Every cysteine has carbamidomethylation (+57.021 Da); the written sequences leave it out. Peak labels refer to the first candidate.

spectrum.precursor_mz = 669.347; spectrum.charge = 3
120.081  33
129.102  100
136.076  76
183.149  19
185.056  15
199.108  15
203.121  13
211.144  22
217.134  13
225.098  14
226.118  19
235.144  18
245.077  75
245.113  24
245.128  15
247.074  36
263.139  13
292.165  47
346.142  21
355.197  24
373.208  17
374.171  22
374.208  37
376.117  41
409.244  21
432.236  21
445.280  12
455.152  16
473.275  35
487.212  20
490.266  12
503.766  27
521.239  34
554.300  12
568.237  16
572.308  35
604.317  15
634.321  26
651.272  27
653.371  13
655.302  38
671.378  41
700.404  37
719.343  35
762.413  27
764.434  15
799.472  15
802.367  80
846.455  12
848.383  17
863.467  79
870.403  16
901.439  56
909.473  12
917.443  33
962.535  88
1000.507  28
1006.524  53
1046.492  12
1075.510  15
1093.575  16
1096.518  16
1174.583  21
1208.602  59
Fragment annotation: y_2+ = 245.11, y_3+ = 373.21, y_7+ = 909.47, y_8+ = 1006.52, y_8++ = 503.77, b_4+ = 487.21, b_6+ = 655.30, b_7+ = 802.37, b_8+ = 901.44, b_9+ = 1000.51, y_3-H2O+ = 355.20, PFE internal = 374.17, PFEF internal = 521.24, PFEFI internal = 634.32, PFEFIK internal = 762.41, immonium F = 120.08
Likeliest peptide: HFAMPAFVVPFEFIKPE
Estimated confidence: 0.99
PTMs: none | Chemical formula: C100H140N20O22S | Matched intensity: 27% | Bond coverage: 8 of 16 | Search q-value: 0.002 | From protein: Uncharacterized protein YGR237C (YGR237C, P50089) | Position in protein: 508-524 | Peptide ends: one end was not made by the enzyme | Order not shown by the fragments: H1-M4, P5-A6, F11-I14, P16-E17

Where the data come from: In terms of species, the sample is from Saccharomyces cerevisiae. Recorded for this sample: material: recombinant full-length Sgo1 with condensin holo-complex; treatment: BS3 crosslinking; extract: gel band, GluC then trypsin digest. Proteolysis was carried out with trypsin. Acquisition was done on Orbitrap Fusion Lumos.